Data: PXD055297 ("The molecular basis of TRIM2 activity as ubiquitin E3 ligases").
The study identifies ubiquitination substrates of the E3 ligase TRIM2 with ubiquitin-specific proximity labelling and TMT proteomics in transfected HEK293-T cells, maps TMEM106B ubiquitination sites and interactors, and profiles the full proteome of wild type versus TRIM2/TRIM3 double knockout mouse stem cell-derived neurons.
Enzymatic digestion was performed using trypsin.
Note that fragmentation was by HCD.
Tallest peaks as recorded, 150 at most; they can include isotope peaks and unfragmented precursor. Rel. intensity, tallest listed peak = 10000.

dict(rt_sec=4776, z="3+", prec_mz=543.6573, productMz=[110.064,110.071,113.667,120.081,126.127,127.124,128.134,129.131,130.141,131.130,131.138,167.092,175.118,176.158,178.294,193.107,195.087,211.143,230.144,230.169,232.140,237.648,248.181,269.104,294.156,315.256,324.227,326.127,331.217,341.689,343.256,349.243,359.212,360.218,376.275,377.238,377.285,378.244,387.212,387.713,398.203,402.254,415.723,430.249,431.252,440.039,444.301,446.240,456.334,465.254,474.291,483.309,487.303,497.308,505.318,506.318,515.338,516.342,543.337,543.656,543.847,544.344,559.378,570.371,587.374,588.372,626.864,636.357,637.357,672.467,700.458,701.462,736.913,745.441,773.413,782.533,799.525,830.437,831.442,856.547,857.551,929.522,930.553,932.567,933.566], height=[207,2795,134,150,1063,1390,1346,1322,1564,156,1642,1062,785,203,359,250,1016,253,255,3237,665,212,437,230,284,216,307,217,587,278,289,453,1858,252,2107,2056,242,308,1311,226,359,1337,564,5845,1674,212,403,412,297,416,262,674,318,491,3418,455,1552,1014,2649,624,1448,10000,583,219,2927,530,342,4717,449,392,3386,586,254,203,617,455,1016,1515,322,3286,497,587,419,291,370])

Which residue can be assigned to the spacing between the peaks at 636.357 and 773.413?
Observed difference: 137.056. Matching residue: histidine (H). Residue mass: 137.059.

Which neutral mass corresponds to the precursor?
(m/z − 1.00728) × 3 = 1627.950 Da.

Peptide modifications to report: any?
Yes. To report: a TMT 6/10/11-plex tag on the N-terminus and a TMT 6/10/11-plex tag on K10.

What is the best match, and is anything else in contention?
1. [+229.1629]-FPLLVGHMEK[+229.1629]: very high, 99%

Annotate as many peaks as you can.
376.275 y1; 505.318 y2; 636.357 y3; 773.413 y4; 387.212 y4^2+; 830.437 y5; 415.723 y5^2+; 465.254 y6^2+; 626.864 y9^2+; 377.238 b1; 474.291 b2; 587.374 b3; 700.458 b4; 799.525 b5; 856.547 b6; 497.308 b7^2+; 487.303 y2-18; 349.243 a1; 559.378 a3; 672.467 a4; 543.656 precursor^3+; 167.092 GH-28 internal; 195.087 GH internal; 211.143 PL internal; 269.104 HM internal; 294.156 VGH internal; 324.227 PLL internal; 326.127 GHM internal; 110.071 imm(H); 120.081 imm(F); 230.169 tag ion; 126.127 reporter ion; 127.124 reporter ion; 128.134 reporter ion; 129.131 reporter ion; 130.141 reporter ion; 131.130 reporter ion; 131.138 reporter ion; 378.244 b1 isotope; 387.713 y4^2+ isotope; 506.318 y2 isotope; 637.357 y3 isotope; 701.462 b4 isotope; 831.442 y5 isotope; 857.551 b6 isotope